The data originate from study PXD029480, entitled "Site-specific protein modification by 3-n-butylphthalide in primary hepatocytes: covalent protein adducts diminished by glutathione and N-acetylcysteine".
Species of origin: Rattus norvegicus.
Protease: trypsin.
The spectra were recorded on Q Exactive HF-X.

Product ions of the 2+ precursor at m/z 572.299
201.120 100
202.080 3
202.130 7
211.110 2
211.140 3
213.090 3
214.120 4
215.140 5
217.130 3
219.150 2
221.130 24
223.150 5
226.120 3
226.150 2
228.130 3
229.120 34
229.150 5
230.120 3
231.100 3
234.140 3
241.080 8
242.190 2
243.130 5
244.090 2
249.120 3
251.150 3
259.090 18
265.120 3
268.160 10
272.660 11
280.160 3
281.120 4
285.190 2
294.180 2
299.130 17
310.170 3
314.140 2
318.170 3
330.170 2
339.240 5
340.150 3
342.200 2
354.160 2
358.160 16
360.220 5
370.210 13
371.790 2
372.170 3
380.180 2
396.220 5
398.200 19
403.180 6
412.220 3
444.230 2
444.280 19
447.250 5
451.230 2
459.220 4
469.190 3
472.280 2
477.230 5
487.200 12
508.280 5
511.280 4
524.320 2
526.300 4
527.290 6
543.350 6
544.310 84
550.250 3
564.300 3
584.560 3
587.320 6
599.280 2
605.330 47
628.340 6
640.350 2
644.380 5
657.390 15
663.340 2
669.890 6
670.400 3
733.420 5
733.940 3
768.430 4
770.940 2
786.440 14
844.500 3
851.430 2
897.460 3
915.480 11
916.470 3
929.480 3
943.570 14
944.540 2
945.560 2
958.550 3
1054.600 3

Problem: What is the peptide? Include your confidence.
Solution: {"DLEEIPSNVK": "99%"}

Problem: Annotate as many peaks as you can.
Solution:
| m/z | ion |
|---|---|
| 201.12 | a2 |
| 544.31 | y5 |
| 229.12 | b2 |
| 398.20 | internal PSNV |
| 259.09 | internal EE |
| 358.16 | b3 |
| 657.39 | y6 |
| 786.44 | y7 |
| 487.20 | b4 |
| 915.48 | y8 |
| 272.66 | y5²⁺ |
| 241.08 | internal EE-H2O |
| 527.29 | y5-NH3 |
| 447.25 | y4 |
| 360.22 | y3 |
| 214.12 | internal NV |
| 526.30 | y5-H2O |
| 768.43 | y7-H2O |
| 897.46 | y8-H2O |
| 340.15 | b3-H2O |
| 202.08 | internal SN |
| 412.22 | internal IPSN |
| 469.19 | b4-H2O |
| 330.17 | a3 |
| 211.11 | b2-H2O |

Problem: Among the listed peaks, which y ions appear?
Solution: y3, y4, y5, y6, y7 and y8.

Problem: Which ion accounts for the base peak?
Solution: The annotation at m/z 201.120 is a2, which stands for the first 2 residues (DL), charge 1+, minus CO.